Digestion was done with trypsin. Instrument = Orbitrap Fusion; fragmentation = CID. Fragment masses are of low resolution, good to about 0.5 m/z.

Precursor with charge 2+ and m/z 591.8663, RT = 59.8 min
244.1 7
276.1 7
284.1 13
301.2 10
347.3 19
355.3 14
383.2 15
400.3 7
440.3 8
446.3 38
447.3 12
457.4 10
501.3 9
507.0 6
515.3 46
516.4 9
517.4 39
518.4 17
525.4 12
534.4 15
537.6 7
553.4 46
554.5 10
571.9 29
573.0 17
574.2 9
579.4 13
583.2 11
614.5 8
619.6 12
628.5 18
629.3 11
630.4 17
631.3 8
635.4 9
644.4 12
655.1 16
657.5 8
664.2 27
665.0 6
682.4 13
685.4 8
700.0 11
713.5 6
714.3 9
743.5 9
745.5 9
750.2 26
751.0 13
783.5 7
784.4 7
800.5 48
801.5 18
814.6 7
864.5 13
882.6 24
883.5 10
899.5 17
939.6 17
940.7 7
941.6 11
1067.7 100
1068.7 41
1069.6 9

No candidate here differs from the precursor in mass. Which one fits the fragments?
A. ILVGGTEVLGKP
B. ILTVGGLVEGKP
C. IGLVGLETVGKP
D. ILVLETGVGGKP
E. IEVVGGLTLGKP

C, that is, IGLVGLETVGKP. Matched b and y ions per candidate: 12 for A, 7 for B, 20 for C, 8 for D and 11 for E.

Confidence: 99%
Annotated peaks: 244.1: y2 +KP, 301.2: y3 +G, 400.3: y4 +V, 501.3: y5 +T, 630.4: y6 +E, 743.5: y7 +L, 800.5: y8 +G, 899.5: y9 +V, 507.0: y10 2+ +L, 1069.6: y11 +G, 440.3: b5, 553.4: b6 +L, 682.4: b7 +E, 882.6: b9 +TV, 939.6: b10 +G, 1067.7: b11 +K, 864.5: b9-H2O, 355.3: a4, 284.1: b3 or y3-NH3, 383.2: b4 or y4-NH3, 525.4: a6 or b11-H2O 2+, 554.5: b6 isotope, 631.3: y6 isotope, 801.5: y8 isotope, 883.5: b9 isotope, 940.7: b10 isotope, 1068.7: b11 isotope